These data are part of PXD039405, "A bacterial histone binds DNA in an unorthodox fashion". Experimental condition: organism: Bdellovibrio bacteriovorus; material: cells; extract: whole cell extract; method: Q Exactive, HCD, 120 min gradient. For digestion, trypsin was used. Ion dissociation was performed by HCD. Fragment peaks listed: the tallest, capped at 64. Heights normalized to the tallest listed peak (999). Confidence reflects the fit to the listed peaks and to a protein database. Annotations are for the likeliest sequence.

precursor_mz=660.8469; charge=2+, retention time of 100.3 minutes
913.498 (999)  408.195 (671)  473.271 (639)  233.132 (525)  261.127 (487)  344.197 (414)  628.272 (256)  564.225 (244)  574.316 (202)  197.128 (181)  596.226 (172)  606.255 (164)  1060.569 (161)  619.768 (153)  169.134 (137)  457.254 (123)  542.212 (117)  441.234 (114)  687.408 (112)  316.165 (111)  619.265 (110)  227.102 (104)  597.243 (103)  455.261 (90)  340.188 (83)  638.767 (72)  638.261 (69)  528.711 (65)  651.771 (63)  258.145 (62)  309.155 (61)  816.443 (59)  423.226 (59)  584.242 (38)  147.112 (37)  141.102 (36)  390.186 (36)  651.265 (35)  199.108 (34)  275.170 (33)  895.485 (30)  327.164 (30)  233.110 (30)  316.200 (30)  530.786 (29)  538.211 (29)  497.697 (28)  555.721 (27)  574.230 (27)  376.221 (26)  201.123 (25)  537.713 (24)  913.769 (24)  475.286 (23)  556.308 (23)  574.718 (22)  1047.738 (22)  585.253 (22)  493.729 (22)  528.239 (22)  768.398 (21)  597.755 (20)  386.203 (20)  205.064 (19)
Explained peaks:
mz,ion
147.112,y1 +K
275.170,y2 +Q
376.221,y3 +T
473.271,y4 +P
574.316,y5 +T
687.408,y6 +I
816.443,y7 +E
913.498,y8 +P
457.254,y8^2+
1060.569,y9 +F
530.786,y9^2+
261.127,b2 +M(ox)L
408.195,b3 +F
258.145,y2-17
455.261,y4-18
556.308,y5-18
895.485,y8-18
197.128,b2-64
344.197,b3-64
390.186,b3-18
233.132,a2
199.108,int(TP)
227.102,int(PE)
309.155,int(PTQ-18)
327.164,int(PTQ)
340.188,int(PEI)
441.234,int(PEIT)
Sequences that fit:
  M(ox)LFPEITPTQK (near certain)
Modified residues: oxidation on M1 | Chemical formula: C60H97N13O18S | Calculated mass: 1319.6795 Da | Precursor error: -0.2 ppm | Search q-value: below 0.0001 | Protein: Methylisocitrate lyase (Bd2502, Q6MKA5) | Protein positions: 1-11 | Organism: Bdellovibrio bacteriovorus | Order not fixed by the main ion series: M1-L2